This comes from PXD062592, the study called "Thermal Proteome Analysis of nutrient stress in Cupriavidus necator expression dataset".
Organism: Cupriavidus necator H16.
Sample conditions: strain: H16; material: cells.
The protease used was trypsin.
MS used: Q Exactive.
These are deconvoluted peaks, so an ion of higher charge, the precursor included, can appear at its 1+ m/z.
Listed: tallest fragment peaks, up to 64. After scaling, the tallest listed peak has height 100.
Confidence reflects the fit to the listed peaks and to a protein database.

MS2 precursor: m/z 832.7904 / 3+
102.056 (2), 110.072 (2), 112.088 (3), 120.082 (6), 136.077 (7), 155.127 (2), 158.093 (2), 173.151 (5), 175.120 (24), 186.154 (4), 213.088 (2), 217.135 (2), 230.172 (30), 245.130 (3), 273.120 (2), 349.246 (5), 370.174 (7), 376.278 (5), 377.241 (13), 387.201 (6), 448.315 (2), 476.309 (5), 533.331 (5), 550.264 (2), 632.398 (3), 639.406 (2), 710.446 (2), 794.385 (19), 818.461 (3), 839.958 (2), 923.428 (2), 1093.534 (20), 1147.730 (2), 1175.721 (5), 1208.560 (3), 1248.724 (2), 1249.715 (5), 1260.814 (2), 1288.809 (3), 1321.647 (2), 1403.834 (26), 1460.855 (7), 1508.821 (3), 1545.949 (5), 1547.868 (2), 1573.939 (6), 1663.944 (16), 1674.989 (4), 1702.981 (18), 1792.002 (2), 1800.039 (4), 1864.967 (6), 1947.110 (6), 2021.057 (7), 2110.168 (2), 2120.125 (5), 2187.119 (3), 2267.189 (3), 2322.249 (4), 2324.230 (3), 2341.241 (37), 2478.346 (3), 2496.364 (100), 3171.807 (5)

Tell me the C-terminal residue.
The residue is arginine (R).

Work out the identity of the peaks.
y_1 +R 175.120
y_3 +PD 387.201
y_4 +Y 550.264
y_6 +PF 794.385
y_7 +E 923.428
y_9 +GL 1093.534
y_10 +D 1208.560
y_11 +L 1321.647
y_12²⁺ +K(+229.16) 839.958
y_14 +GE 1864.967
y_16 +GV 2021.057
y_17 +V 2120.125
b_1 +(+229.16)-F 377.241
b_2 +V 476.309
b_3 +G 533.331
b_4 +V 632.398
b_6 +GE 818.461
b_7 +K(+229.16) 1175.721
b_8 +L 1288.809
b_9 +D 1403.834
b_10 +G 1460.855
b_11 +L 1573.939
b_12 +E 1702.981
b_13 +P 1800.039
b_14 +F 1947.110
b_15 +Y 2110.168
b_17 +PD 2322.249
y_1-NH3 158.093
y_2-NH3 273.120
y_3-NH3 370.174
a_1 349.246
a_2 448.315
a_7 1147.730
a_8 1260.814
a_11 1545.949
a_12 1674.989
prec 2496.364
int(PD) 213.088
int(PF-CO) 217.135
int(PF) 245.130
imm. E 102.056
imm. R-NH3 112.088
imm. F 120.082
imm. Y 136.077
intact tag 230.172

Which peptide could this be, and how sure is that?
{"(+229.16)-FVGVGEK(+229.16)LDGLEPFYPDR": "99%"}

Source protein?
Signal recognition particle protein (ffh, Q0K6Q5), residues 280 to 297.

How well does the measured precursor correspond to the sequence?
The deviation from the calculated m/z of 832.7895 is +1.1 ppm.

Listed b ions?
b1, b2, b3, b4, b6, b7, b8, b9, b10, b11, b12, b13, b14, b15 and b17.

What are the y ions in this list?
y1, y3, y4, y6, y7, y9, y10, y11, y12, y14, y16 and y17.